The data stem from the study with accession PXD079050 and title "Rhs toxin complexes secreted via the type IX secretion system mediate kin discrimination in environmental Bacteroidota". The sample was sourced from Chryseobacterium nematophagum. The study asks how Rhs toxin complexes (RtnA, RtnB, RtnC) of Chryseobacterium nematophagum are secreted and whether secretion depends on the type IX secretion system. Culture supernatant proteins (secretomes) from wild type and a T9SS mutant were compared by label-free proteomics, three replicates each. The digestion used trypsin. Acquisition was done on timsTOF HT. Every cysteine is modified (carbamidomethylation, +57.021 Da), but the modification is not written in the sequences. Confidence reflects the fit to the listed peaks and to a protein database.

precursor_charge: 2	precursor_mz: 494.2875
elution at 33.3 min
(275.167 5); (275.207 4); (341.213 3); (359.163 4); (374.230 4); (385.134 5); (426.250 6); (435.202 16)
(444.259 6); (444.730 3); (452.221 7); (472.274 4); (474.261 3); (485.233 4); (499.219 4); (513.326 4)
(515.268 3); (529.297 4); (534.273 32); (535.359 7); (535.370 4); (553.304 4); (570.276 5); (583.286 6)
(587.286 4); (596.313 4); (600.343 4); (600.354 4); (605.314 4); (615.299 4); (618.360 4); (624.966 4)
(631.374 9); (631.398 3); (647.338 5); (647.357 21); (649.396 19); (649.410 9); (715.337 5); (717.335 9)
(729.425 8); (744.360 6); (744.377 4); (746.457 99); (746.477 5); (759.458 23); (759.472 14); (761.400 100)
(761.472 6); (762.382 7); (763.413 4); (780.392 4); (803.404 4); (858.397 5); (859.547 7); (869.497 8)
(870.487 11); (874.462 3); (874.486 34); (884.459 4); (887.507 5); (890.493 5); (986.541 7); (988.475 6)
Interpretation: ILNIVCGAK (0.99)
Mods: only the fixed ones
Chemical formula: C43H78N12O12S
Error: +2.2 ppm
From protein: Phenylalanine--tRNA ligase beta subunit (pheT, A0A3M7TGJ8)
Position in protein: 77-85
Organism: Chryseobacterium nematophagum
Observed mass: 986.560 Da
Stretches of unproven order: C6-K9
Peak identities:
(275.167 5) ?; (275.207 4) ?; (341.213 3) ?; (359.163 4) ?; (374.230 4) ?; (385.134 5) ?; (426.250 6) ?; (435.202 16) y4
(444.259 6) ?; (444.730 3) ?; (452.221 7) ?; (472.274 4) ?; (474.261 3) ?; (485.233 4) ?; (499.219 4) ?; (513.326 4) ?
(515.268 3) ?; (529.297 4) ?; (534.273 32) y5; (535.359 7) b5-H2O; (535.370 4) ?; (553.304 4) ?; (570.276 5) ?; (583.286 6) ?
(587.286 4) ?; (596.313 4) ?; (600.343 4) ?; (600.354 4) ?; (605.314 4) ?; (615.299 4) ?; (618.360 4) ?; (624.966 4) ?
(631.374 9) ?; (631.398 3) ?; (647.338 5) ?; (647.357 21) y6; (649.396 19) ?; (649.410 9) ?; (715.337 5) ?; (717.335 9) ?
(729.425 8) ?; (744.360 6) ?; (744.377 4) y7-NH3; (746.457 99) ?; (746.477 5) ?; (759.458 23) ?; (759.472 14) ?; (761.400 100) y7
(761.472 6) ?; (762.382 7) ?; (763.413 4) ?; (780.392 4) ?; (803.404 4) ?; (858.397 5) ?; (859.547 7) ?; (869.497 8) ?
(870.487 11) ?; (874.462 3) ?; (874.486 34) y8; (884.459 4) ?; (887.507 5) ?; (890.493 5) ?; (986.541 7) ?; (988.475 6) ?